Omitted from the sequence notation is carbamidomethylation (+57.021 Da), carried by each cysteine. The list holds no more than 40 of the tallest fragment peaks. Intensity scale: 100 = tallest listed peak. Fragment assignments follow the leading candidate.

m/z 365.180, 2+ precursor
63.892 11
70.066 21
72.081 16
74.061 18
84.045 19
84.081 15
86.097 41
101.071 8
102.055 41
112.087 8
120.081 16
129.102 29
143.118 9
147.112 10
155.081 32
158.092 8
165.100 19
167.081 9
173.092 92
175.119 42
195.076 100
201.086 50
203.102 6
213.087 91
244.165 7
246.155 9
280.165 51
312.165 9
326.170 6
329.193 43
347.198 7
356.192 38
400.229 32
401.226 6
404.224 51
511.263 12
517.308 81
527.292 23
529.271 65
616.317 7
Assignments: 70.066 is P immonium; 84.045 is E-H2O immonium; 102.055 is E immonium; 112.087 is R-NH3 immonium; 158.092 is y_1-NH3; 173.092 is a_2; 175.119 is y_1; 201.086 is b_2; 312.165 is y_3-NH3; 329.193 is y_3; 400.229 is y_4; 511.263 is y_5-H2O; 529.271 is y_5
What it could be:
1) AEEAPGR (0.99)
Calculated mass: 728.3453 Da
Intensity explained: 38%
Backbone bonds with an ion: 4 of 6

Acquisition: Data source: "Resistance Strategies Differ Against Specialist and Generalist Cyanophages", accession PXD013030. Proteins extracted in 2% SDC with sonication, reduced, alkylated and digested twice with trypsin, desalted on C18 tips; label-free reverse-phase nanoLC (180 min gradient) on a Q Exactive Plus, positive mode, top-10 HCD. Conditions of this sample: organism: Synechococcus; treatment: cyanophage infection. Protein cleavage by trypsin. Fragmentation | HCD.